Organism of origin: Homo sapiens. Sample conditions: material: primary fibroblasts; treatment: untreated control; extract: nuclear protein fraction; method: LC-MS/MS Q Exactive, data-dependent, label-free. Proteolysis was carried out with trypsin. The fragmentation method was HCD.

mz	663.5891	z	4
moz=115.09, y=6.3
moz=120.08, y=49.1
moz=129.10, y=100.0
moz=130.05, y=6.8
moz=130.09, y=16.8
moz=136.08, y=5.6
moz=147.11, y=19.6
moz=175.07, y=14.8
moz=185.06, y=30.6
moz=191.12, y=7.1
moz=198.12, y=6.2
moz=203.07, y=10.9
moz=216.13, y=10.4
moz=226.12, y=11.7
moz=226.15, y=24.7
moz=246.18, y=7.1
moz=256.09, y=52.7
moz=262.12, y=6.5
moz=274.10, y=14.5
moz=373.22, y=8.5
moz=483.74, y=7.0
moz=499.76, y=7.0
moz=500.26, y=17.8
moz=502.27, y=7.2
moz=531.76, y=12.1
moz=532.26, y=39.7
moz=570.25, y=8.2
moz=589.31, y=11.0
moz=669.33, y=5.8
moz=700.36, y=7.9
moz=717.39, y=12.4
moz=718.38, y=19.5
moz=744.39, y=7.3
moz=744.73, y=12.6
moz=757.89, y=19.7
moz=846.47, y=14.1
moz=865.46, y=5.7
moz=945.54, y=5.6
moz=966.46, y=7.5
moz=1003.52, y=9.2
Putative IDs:
- DSAFPKFESKPQSQEVKENQTVK 99%
PTMs: none; Formula: C116H183N31O40; Calculated mass: 2650.3239 Da; Precursor mass error: +1.3 ppm; Share of listed intensity explained: 78%; Bonds covered: 11 of 22; Organism: Homo sapiens; Order not shown by the fragments: D1-S2, P5-K6, F7-E8, S9-K10, P11-E15, E18-T21
Peaks accounted for:
- y1, 147.11
- y2, 246.18
- y6, 718.38
- y7, 846.47
- y8, 945.54
- y13(2+), 757.89
- y15(2+), 865.46
- y17(2+), 1003.52
- y19(3+), 744.39
- b2, 203.07
- b3, 274.10
- y1-18, 129.10
- y1-17, 130.09
- y6-18, 700.36
- b2-18, 185.06
- b3-18, 256.09
- a2, 175.07
- internal-PQ-28, 198.12
- internal-SK, 216.13
- internal-PQ, 226.12
- internal-PK, 226.15
- internal-FPK, 373.22
- internal-PKFE, 502.27
- internal-PQSQE, 570.25
- internal-PKFESK, 717.39
- immonium F, 120.08
- y19(3+) iso1, 744.73